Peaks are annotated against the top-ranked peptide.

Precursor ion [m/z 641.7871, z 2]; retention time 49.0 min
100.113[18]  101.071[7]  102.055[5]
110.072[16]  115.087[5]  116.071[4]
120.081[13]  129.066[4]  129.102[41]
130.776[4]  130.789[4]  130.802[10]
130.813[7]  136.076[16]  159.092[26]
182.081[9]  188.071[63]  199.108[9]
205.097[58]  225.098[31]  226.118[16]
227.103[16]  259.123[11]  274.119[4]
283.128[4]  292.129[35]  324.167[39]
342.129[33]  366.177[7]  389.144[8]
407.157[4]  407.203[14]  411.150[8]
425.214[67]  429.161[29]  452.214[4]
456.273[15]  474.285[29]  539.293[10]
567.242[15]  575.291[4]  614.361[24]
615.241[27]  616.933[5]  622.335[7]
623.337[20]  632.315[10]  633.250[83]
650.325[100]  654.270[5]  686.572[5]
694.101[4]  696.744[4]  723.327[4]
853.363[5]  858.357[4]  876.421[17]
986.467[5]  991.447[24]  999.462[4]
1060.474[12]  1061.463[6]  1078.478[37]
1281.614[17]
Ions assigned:
205.097 → y1 +W
292.129 → y2 +S
407.157 → y3 +D
633.250 → y5 +PE
858.357 → y7 +PQ
225.098 → b2 +SH
324.167 → b3 +V
425.214 → b4 +T
650.325 → b6 +PQ
876.421 → b8 +PE
991.447 → b9 +D
1078.478 → b10 +S
274.119 → y2-H2O
389.144 → y3-H2O
615.241 → y5-H2O
407.203 → b4-H2O
632.315 → b6-H2O
1060.474 → b10-H2O
622.335 → a6
199.108 → int TP
226.118 → int PQ
227.103 → int PE
342.129 → int PED
429.161 → int PEDS
452.214 → int PQPE
567.242 → int PQPED
654.270 → int PQPEDS
101.071 → imm. Q
102.055 → imm. E
110.072 → imm. H
159.092 → imm. W
Candidate: SHVTPQPEDSW, 0.99
Modifications: none
Molecular formula: C56H79N15O20
Mass error: -2.3 ppm
Explained intensity: 66%
Cleavages seen: 7 of 10
Protein match: Cyclin-D1-binding protein 1 (CCNDBP1, O95273)
Location: 325-335
Order taken from the database: S1-H2, P5-Q6, P7-E8

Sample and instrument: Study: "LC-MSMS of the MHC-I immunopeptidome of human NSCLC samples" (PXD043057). The analysed material came from Homo sapiens. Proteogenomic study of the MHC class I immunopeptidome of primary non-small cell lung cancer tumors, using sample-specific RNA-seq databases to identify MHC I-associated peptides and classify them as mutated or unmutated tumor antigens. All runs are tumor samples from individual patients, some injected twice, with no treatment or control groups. Recorded for this sample: material: lung tumor tissue; clinical group: non-small cell lung carcinoma; extract: MHC class I immunoprecipitation (W6/32), eluted peptides. The peptides were measured without protease digestion. The instrument was orbitrap.